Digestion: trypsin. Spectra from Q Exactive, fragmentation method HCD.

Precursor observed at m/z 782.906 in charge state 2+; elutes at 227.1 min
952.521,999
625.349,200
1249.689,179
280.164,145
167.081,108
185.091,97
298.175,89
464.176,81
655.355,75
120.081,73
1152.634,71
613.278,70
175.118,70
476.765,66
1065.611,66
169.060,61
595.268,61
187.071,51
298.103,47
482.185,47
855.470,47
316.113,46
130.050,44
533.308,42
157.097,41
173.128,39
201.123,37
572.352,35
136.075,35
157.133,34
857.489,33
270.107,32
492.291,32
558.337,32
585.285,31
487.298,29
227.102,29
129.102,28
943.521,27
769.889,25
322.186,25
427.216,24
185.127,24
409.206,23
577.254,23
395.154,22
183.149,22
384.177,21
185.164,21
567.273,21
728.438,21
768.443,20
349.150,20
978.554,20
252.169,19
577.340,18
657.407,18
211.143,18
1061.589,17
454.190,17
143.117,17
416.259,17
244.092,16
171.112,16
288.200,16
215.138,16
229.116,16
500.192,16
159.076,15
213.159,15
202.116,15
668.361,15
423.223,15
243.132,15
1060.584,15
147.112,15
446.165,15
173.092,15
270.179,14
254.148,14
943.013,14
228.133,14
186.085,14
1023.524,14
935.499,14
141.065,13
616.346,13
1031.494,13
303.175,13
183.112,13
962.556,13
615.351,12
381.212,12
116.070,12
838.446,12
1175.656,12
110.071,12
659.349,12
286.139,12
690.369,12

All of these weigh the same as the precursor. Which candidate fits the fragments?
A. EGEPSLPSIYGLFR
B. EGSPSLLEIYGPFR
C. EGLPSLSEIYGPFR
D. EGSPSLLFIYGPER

(A)

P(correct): 99%
Marked peaks: 120.081 (imm F), 136.075 (imm Y), 143.117 (int. GL-CO), 157.097 (int. PS-CO), 159.076 (a2), 167.081 (int. PS-H2O), 169.060 (b2-H2O), 171.112 (int. GL), 173.128 (int. SL-CO), 175.118 (y1), 183.112 (int. SL-H2O), 183.149 (int. LP-CO), 185.091 (int. PS), 187.071 (b2), 201.123 (int. SL), 211.143 (int. LP), 227.102 (int. EP), 280.164 (int. PSL-H2O), 298.103 (b3-H2O), 298.175 (int. PSL), 316.113 (b3), 322.186 (y2), 395.154 (b4-H2O), 427.216 (int. EPSL), 476.765 (y8^2+), 482.185 (b5-H2O), 492.291 (y4), 500.192 (b5), 533.308 (y9^2+), 585.285 (a6), 595.268 (b6-H2O), 613.278 (b6), 616.346 (y11-H2O^2+), 625.349 (y11^2+), 655.355 (y5), 768.443 (y6), 838.446 (y7-NH3), 855.470 (y7), 935.499 (y8-NH3), 952.521 (y8), 1065.611 (y9), 1152.634 (y10), 1249.689 (y11)